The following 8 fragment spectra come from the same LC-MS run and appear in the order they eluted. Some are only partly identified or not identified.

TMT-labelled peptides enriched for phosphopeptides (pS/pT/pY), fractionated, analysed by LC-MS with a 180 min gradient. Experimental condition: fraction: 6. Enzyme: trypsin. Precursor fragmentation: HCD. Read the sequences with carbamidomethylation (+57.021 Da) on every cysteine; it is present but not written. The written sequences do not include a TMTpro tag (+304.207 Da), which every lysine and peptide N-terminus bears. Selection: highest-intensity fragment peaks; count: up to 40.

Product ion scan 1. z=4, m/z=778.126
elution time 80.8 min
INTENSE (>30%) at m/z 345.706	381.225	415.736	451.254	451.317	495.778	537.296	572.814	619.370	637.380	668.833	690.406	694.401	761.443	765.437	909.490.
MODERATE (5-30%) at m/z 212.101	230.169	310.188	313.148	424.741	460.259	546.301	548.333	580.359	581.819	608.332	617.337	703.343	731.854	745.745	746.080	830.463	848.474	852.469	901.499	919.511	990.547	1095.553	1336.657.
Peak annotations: y_3-H2O(2+) at 310.188; y_1 at 451.317; b_3 at 548.333; y_2 at 580.359; b_4 at 619.370; y_3 at 637.380; y_12(2+) at 668.833; b_5 at 690.406; y_4 at 694.401; y_13-H3PO4(2+) at 703.343; y_14-H3PO4(2+) at 731.854; b_6 at 761.443; y_5 at 765.437; b_7-H2O at 830.463; b_7 at 848.474; y_6 at 852.469; b_8-H2O at 901.499; y_7 at 909.490; b_8 at 919.511; b_9 at 990.547; y_9 at 1095.553; y_12 at 1336.657
Top candidate: AATAAASAATAASAASGS(ph)PGSGEGSAGGEK
Est. probability: 95%
Alternative assignments: none
PTMs: phosphorylation on S18 | Formula: C111[13C]14H208N33[15N]4O52P | Theoretical neutral mass: 3108.4858 Da | Backbone bonds with an ion: 16 of 29

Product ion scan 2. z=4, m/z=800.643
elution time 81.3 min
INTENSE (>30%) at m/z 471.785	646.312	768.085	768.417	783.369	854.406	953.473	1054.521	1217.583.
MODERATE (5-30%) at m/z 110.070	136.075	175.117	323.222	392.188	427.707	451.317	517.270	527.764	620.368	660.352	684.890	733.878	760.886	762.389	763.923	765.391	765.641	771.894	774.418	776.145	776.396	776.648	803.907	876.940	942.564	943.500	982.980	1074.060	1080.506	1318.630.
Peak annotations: imm(H) at 110.070; imm(Y) at 136.075; y_1 at 175.117; y_6(2+) at 392.188; y_7(2+) at 427.707; b_6-H3PO4(2+) at 471.785; y_4 at 517.270; y_9(2+) at 527.764; b_9-H3PO4(2+) at 620.368; y_5 at 646.312; b_9-H2O(2+) at 660.352; b_10-H3PO4(2+) at 684.890; b_10(2+) at 733.878; b_11(2+) at 762.389; b_12-H3PO4(2+) at 763.923; parent-H3PO4(4+) at 776.145; parent-H3PO4(4+) isotope at 776.396; parent-H3PO4(4+) 2nd isotope at 776.648; y_6 at 783.369; b_12-H2O(2+) at 803.907; y_7 at 854.406; b_13(2+) at 876.940; b_6-H3PO4 at 942.564; y_8 at 953.473; b_15-H2O(2+) at 982.980; y_9 at 1054.521; y_19(2+) at 1080.506; y_10 at 1217.583; y_11 at 1318.630
Top candidate: RPLTTS(ph)PSLEGTQETYTVAHEENVR
Est. probability: 85%
Alternative assignments: RPLTT(ph)SPSLEGTQETYTVAHEENVR 5%; RPLT(ph)TSPSLEGTQETYTVAHEENVR 5%
Positional isomers that this scan does not fully resolve.
PTMs: phosphorylation on S6 | Formula: C127[13C]7H217N36[15N]2O50P | Theoretical neutral mass: 3198.5519 Da | Backbone bonds with an ion: 13 of 24

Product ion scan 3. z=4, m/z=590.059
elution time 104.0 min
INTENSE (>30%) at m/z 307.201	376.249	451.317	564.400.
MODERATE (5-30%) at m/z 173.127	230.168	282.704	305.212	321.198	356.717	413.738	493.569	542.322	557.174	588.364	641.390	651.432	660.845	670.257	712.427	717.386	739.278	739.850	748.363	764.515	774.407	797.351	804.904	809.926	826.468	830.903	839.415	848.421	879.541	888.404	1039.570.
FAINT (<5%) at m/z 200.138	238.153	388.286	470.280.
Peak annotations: y_2(2+) at 282.704; tag ion at 305.212; b_1 at 376.249; y_1 at 451.317; b_3-H3PO4 at 542.322; y_2 at 564.400; b_4-H3PO4 at 641.390; y_3 at 651.432; y_9(2+) at 660.845; b_5-H3PO4 at 712.427; y_10(2+) at 717.386; b_12-H3PO4(2+) at 748.363; y_4 at 764.515; y_11(2+) at 774.407; b_12(2+) at 797.351; b_13-H3PO4(2+) at 804.904; y_12(2+) at 809.926; b_6-H3PO4 at 826.468; b_14-H3PO4(2+) at 848.421; y_5 at 879.541; b_14-H2O(2+) at 888.404; y_6 at 1039.570
Top candidate: APS(ph)VANIGSHCDLSLK
Est. probability: 98%
Alternative assignments: none
PTMs: phosphorylation on S3 | Formula: C86[13C]14H168N23[15N]4O33PS | Theoretical neutral mass: 2356.2107 Da | Backbone bonds with an ion: 11 of 15

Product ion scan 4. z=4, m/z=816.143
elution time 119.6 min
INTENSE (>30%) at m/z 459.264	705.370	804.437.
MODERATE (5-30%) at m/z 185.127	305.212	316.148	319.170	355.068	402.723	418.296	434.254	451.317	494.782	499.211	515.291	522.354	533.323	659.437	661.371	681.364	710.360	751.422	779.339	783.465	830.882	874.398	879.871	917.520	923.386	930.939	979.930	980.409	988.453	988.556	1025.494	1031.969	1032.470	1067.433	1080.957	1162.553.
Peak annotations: internal-IA at 185.127; tag ion at 305.212; internal-LSD at 316.148; y_3 at 319.170; b_1 at 434.254; internal-PSGAAD at 499.211; y_5 at 515.291; b_2 at 533.323; y_7-H3PO4 at 681.364; b_4 at 705.370; y_7 at 779.339; b_5 at 804.437; y_17-H3PO4(2+) at 830.882; y_18-H3PO4(2+) at 874.398; y_17(2+) at 879.871; b_6 at 917.520; y_18(2+) at 923.386; y_19-H3PO4(2+) at 930.939; y_19(2+) at 979.930; y_20-H3PO4(2+) at 988.453; b_7 at 988.556; y_10-H3PO4 at 1025.494; y_21-H3PO4(2+) at 1031.969; y_21-H3PO4(2+) isotope at 1032.470; y_21(2+) at 1080.957; y_11-H3PO4 at 1162.553
Top candidate: EVGDVIALSDISPSGAADHSQEPS(ph)PVGSR
Est. probability: 95%
Alternative assignments: none
PTMs: phosphorylation on S24 | Formula: C128[13C]7H219N36[15N]2O53P | Theoretical neutral mass: 3260.5523 Da | Backbone bonds with an ion: 13 of 28

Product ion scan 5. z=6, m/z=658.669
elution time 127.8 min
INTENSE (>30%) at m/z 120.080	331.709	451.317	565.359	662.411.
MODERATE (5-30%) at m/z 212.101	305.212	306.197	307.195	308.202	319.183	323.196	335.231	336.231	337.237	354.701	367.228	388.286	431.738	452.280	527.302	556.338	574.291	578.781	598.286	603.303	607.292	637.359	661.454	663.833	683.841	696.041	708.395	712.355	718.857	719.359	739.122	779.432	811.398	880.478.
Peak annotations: imm(F) at 120.080; internal-PN at 212.101; tag ion at 305.212; y_3-NH3(2+) at 323.196; y_3(2+) at 331.709; y_4(2+) at 367.228; y_1 at 451.317; b_1 at 452.280; y_2 at 565.359; b_3 at 637.359; y_3 at 662.411; b_4 at 708.395; b_5 at 779.432; b_6 at 880.478
Top candidate: FGQAATM(ox)EGIGAIGGT(ph)PPAFNRPAPGAEFAPNK
Est. probability: 85%
Alternative assignments: none
PTMs: oxidation on M7 and phosphorylation on T16 | Formula: C161[13C]14H271N42[15N]4O53PS | Theoretical neutral mass: 3945.9734 Da | Backbone bonds with an ion: 9 of 32

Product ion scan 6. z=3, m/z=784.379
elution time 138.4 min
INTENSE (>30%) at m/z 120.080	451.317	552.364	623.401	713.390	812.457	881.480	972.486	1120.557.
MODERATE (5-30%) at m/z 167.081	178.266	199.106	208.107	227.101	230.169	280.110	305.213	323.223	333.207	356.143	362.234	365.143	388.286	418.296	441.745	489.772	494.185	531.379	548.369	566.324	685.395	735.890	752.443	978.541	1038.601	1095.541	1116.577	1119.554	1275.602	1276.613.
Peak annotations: imm(F) at 120.080; internal-PE-CO at 199.106; internal-PE at 227.101; tag ion at 305.213; internal-PEE at 356.143; b_1 at 362.234; y_1 at 451.317; y_6(2+) at 489.772; y_2 at 552.364; b_3 at 566.324; y_3 at 623.401; a_4 at 685.395; b_4 at 713.390; y_4 at 752.443; b_5 at 812.457; y_5 at 881.480; b_6 at 972.486; y_6 at 978.541; b_7 at 1119.554; b_9-H3PO4 at 1275.602; b_9-H3PO4 isotope at 1276.613
Top candidate: GFGFVCFSS(ph)PEEATK
Est. probability: 75%
Alternative assignments: GFGFVCFS(ph)SPEEATK 20%
Positional isomers that this scan does not fully resolve.

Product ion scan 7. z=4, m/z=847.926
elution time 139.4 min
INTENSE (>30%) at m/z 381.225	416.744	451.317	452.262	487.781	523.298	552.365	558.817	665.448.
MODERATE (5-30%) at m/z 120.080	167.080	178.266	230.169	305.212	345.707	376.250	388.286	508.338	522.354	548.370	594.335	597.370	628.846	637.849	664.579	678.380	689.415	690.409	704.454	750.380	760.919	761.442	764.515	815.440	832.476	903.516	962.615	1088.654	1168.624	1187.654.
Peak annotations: tag ion at 305.212; b_1 at 376.250; y_1 at 451.317; y_2 at 552.365; y_3 at 665.448; b_5 at 690.409; b_6 at 761.442; y_4 at 764.515; b_7 at 832.476; b_8 at 903.516; y_6 at 962.615; y_8-H3PO4 at 1088.654; y_8-H2O at 1168.624; b_12 at 1187.654
Top candidate: ATAAAAAAAAAAS(ph)VASASSSSTAGS(ph)PTVLTK
Est. probability: 55%
Alternative assignments: none

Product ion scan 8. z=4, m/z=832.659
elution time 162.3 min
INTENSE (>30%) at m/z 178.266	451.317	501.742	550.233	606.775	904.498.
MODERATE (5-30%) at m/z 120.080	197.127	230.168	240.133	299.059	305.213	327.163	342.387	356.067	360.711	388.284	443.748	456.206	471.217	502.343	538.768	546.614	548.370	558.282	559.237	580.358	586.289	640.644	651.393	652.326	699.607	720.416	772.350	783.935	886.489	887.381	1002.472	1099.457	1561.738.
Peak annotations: imm(F) at 120.080; internal-PV at 197.127; internal-PAA at 240.133; tag ion at 305.213; internal-PAAS at 327.163; y_4-H3PO4(2+) at 360.711; y_1 at 451.317; internal-PAASE at 456.206; y_6(2+) at 501.742; y_7(2+) at 558.282; y_2 at 580.358; y_3 at 651.393; y_4-H3PO4 at 720.416; b_5 at 772.350; b_6 at 887.381; y_6-H3PO4 at 904.498; y_6 at 1002.472; b_8-H2O at 1099.457; b_12 at 1561.738
Top candidate: GSGS(ph)VDETLFALPAASEPVIPSS(ph)AEK
Est. probability: 50%
Alternative assignments: GS(ph)GSVDETLFALPAASEPVIPSS(ph)AEK 40%
Positional isomers that this scan does not fully resolve.